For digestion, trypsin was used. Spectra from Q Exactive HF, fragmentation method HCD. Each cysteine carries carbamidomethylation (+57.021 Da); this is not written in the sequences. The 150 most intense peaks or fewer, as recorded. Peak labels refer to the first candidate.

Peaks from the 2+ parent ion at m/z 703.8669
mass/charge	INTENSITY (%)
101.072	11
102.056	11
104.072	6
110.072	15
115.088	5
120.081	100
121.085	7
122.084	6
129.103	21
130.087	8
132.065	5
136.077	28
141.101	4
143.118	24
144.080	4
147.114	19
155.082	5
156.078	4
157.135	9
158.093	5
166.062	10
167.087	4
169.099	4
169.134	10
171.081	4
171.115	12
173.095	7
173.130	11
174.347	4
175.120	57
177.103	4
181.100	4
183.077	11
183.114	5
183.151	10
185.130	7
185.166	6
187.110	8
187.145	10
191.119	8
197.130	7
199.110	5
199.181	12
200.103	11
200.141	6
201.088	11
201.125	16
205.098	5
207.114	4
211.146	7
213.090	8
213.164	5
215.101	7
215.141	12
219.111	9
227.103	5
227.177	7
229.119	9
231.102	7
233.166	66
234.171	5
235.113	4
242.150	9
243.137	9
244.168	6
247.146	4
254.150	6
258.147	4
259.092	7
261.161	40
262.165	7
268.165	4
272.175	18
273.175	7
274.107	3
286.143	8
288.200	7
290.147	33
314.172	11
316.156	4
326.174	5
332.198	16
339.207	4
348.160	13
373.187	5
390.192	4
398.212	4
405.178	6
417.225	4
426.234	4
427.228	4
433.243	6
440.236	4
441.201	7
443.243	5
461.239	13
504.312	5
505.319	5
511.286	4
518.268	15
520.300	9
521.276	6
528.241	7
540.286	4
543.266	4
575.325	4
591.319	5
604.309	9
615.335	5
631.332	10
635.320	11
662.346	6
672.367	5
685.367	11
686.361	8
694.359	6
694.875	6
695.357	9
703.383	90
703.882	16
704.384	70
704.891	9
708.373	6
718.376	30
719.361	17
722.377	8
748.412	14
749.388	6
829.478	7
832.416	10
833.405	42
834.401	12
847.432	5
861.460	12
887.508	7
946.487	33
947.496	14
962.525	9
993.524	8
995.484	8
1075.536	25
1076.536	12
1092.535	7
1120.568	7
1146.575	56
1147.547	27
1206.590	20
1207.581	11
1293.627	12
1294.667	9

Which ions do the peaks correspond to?
y1 +R (175.120), y2 +D (290.147), y3 +D (405.178), y6 +SII (718.376), y7 +D (833.405), y8 +L (946.487), y9 +Q(deam) (1075.536), y10 +A (1146.575), y11 +F (1293.627), b2 +IF (261.161), b3 +A (332.198), b4 +Q(deam) (461.239), y1-NH3 (158.093), a2 (233.166), a4 (433.243), parent-NH3^2 (695.357), internal-AQ(deam)-CO (173.095), internal-SI-CO (173.130), internal-SI-H2O (183.114), internal-II-CO (199.181), internal-AQ(deam) (201.088), internal-SI (201.125), internal-Q(deam)L-CO (215.141), internal-II (227.177), internal-LD (229.119), internal-Q(deam)L (243.137), internal-AQ(deam)L (314.172), immonium F (120.081), immonium F M+1 (121.085), a2 M+1 (234.171), b2 M+1 (262.165), y7 M+1 (834.401), y8 M+1 (947.496), y9 M+1 (1076.536)

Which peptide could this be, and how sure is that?
IFAQ(deam)LDSIIDDR
How sure: confident
Other contenders: n/a

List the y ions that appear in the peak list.
y1, y2, y3, y6, y7, y8, y9, y10 and y11.

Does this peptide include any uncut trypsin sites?
None.